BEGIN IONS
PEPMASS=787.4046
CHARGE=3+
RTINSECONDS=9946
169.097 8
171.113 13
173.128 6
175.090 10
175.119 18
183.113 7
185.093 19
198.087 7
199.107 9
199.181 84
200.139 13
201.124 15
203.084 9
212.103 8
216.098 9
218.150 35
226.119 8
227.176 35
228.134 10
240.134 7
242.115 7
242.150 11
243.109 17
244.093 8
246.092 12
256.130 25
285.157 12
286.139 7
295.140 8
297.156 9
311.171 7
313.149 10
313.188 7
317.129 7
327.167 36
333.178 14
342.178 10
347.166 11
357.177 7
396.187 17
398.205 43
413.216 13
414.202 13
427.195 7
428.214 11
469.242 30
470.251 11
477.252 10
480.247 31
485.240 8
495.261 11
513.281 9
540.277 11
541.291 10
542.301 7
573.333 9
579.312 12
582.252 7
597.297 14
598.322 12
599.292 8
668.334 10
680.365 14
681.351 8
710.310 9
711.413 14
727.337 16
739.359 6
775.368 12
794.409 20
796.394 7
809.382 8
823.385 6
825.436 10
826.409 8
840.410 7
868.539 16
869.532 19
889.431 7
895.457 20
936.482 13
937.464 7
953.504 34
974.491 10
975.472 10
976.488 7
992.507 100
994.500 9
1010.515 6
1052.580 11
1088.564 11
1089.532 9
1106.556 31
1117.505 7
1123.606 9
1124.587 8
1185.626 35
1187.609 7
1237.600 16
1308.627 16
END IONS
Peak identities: 200.139 (y(2)-H2O) | 201.124 (y(2)-NH3) | 218.150 (y(2)) | 244.093 (internal GDA) | 286.139 (internal IGD) | 295.140 (internal NPT-H2O) | 313.149 (internal NPT) | 317.129 (internal AMN) | 333.178 (y(3)) | 342.178 (internal NQV) | 357.177 (internal IGDA) | 413.216 (internal NQVA) | 414.202 (internal PTNT) | 427.195 (internal NPTN) | 477.252 (b(9)²⁺) | 480.247 (y(4)) | 579.312 (y(5)) | 680.365 (y(6)) | 711.413 (b(7)) | 794.409 (y(7)) | 825.436 (b(8)) | 895.457 (y(8)) | 936.482 (b(9)-NH3) | 953.504 (b(9)) | 974.491 (y(9)-H2O) | 975.472 (y(9)-NH3) | 992.507 (y(9)) | 1052.580 (b(10)) | 1089.532 (y(10)-NH3) | 1106.556 (y(10)) | 1123.606 (b(11)) | 1237.600 (y(11)) | 1308.627 (y(12))
Likeliest peptide: (+42.01)-LIGDAAKNQVAMNPTNTVFDAK
Estimated confidence: 85%
Could also be: LIGDAAK(+42.01)NQVAMNPTNTVFDAK, probability 10%
Localization is not certain.
Calculated monoisotopic mass: 2359.1842 Da | Error: +3.3 ppm | Intensity explained: 39% | Measured neutral mass: 2359.192 Da | Residues the ladder does not order: L1-K7, A21-K22

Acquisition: Organism: Homo sapiens. Sample details: material: cell line; strain: CAOV3. Protein cleavage by trypsin. Note that fragmentation was by HCD.